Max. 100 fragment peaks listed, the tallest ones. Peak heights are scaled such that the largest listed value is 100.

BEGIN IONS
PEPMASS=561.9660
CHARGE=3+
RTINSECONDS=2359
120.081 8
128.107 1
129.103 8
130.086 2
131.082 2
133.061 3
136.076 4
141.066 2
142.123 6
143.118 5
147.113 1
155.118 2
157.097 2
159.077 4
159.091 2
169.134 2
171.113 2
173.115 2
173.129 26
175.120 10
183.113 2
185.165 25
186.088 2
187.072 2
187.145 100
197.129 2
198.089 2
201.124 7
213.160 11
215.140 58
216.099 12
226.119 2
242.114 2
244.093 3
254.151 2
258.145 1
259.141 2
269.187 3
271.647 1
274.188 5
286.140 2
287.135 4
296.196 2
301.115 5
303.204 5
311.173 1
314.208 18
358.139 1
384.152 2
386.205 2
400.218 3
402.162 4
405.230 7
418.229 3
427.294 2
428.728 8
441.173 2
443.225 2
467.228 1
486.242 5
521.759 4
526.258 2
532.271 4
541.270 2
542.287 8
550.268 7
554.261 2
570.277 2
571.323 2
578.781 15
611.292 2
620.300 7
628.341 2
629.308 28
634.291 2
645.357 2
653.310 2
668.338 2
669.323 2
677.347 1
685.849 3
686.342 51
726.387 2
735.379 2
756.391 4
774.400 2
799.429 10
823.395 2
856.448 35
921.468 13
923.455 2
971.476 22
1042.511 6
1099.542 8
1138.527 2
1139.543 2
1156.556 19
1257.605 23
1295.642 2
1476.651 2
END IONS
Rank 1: TIVITGGAN(deam)GLGSHMVR, almost certain
PTMs: deamidation on N9 | Molecular formula: C71H122N22O23S | Calculated mass: 1682.8774 Da | Error: -0.7 ppm | Intensity explained: 73% | Bonds covered: 14 of 16 | Protein match: 5'-hydroxyaverantin dehydrogenase (FUG_LOCUS18869, A0A2H3GTN4) | Species: Gibberella zeae | Order not fixed by the main ion series: T1-I2, G12-S13
Ion assignments:
a2+ 187.145
b2+ 215.140
y6+ 686.342
y8+ 856.448
internal IV-CO 185.165
y13+ 1257.605
y9+ 971.476
y12+ 1156.556
b3+ 314.208
y12++ 578.781
internal TGG 216.099
internal IV 213.160
y1+ 175.120
y7+ 799.429
y4+ 542.287
y8++ 428.728
y11+ 1099.542
y3+ 405.230
y13-H2O++ 620.300
y11++ 550.268
y10+ 1042.511
y2+ 274.188
y9++ 486.242
internal GL-CO 143.118
internal GGAN(deam) 301.115
y10++ 521.759
internal TGGA 287.135
internal TG 159.077
y14++ 685.849
internal GAN(deam) 244.093
y7++ 400.218
b2-H2O+ 197.129
b4+ 427.294
internal GGA 186.088
internal TG-CO 131.082
y6-H2O+ 668.338
y15++ 735.379
internal GL 171.113
y6-NH3+ 669.323
internal TGG-H2O 198.089
internal AN(deam) 187.072
b3-H2O+ 296.196
internal N(deam)GL 286.140
internal TG-H2O 141.066
y11-H2O++ 541.270
y4++ 271.647
internal LGS 258.145

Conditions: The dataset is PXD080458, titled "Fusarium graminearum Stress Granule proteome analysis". The sample is from Fusarium graminearum. Experimental condition: extract: stress granule-enriched fraction. Proteolysis: trypsin. Instrument for these spectra: Q Exactive.